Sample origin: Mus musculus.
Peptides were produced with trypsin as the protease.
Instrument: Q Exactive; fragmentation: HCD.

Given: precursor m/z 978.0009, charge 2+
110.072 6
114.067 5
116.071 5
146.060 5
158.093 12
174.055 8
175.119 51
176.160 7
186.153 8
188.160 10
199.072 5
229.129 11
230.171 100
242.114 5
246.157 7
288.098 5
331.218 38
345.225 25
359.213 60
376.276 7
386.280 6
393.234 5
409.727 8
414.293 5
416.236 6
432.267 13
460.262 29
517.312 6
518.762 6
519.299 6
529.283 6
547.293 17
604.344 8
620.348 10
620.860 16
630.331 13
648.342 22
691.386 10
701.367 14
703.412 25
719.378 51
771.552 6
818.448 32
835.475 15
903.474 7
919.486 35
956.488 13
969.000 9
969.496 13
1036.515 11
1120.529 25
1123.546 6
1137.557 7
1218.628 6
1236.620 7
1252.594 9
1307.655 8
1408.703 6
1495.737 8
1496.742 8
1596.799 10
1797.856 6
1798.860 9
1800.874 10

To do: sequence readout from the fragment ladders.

Precursor m/z = 978.0009, charge = 2+, neutral mass = 1953.987 Da.

y series | from C-terminus | start H2O + H+ (19.018):
y1 175.119: +156.101 = R
y2 246.157: +71.038 = A
y3 345.225: +99.068 = V
y5 517.312: +172.087 = a gap, perhaps A + T
y6 604.344: +87.032 = S
y7 703.412: +99.068 = V
y9 919.486: +216.074 = a gap, perhaps D + T, or E + S
y(n) 1137.557: +218.071 = a gap, perhaps A + M(+15.99), or M + S
y(n) 1236.620: +99.063 = V
y(n) 1307.655: +71.035 = A
y(n) 1408.703: +101.048 = T
y(n) 1495.737: +87.034 = S
y(n) 1596.799: +101.062 = T
Gap from the last y ion to MH+: 358.20 = E with the terminal +229.16

The b ladder begins at 1.007 (a proton) and is read from the N-terminus:
b1 359.213: +358.206 = E with the terminal +229.16
b2 460.262: +101.049 = T
b3 547.293: +87.031 = S
b4 648.342: +101.049 = T
b5 719.378: +71.036 = A
b6 818.448: +99.070 = V
b(n) 1036.515: +218.067 = a gap, perhaps A + M(+15.99), or M + S
b(n) 1123.546: +87.031 = S
b(n) 1252.594: +129.048 = E

These steps get as far as (+229.16)-ETSTAV(218.067 Da)SEVS(172.087 Da)VAR, leaving the gaps open.

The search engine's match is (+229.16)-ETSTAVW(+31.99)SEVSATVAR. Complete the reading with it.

Gap 218.067 -> W(+31.99) (218.069)
Gap 172.087 -> AT (172.085)
Total: 1953.985 Da calculated, 1953.987 Da from the precursor.

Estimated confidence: probable, 90%
Peak annotations: y(1)-NH3 158.093 | y(1) 175.119 | y(2)-NH3 229.129 | cleaved tag 230.171 | y(2) 246.157 | a(1) 331.218 | y(3) 345.225 | b(1) 359.213 | a(2) 432.267 | b(2) 460.262 | y(5) 517.312 | a(3) 519.299 | b(3)-H2O 529.283 | b(3) 547.293 | y(6) 604.344 | a(4) 620.348 | b(4)-H2O 630.331 | b(4) 648.342 | a(5) 691.386 | b(5)-H2O 701.367 | y(7) 703.412 | b(5) 719.378 | b(6) 818.448 | y(9) 919.486 | precursor-H2O^2 969.000 | precursor-NH3^2 969.496 | b(7) 1036.515 | y(10)-NH3 1120.529 | b(8) 1123.546 | y(10) 1137.557 | y(11) 1236.620 | b(9) 1252.594 | y(12) 1307.655 | y(13) 1408.703 | y(14) 1495.737 | y(14) 13C 1496.742 | y(15) 1596.799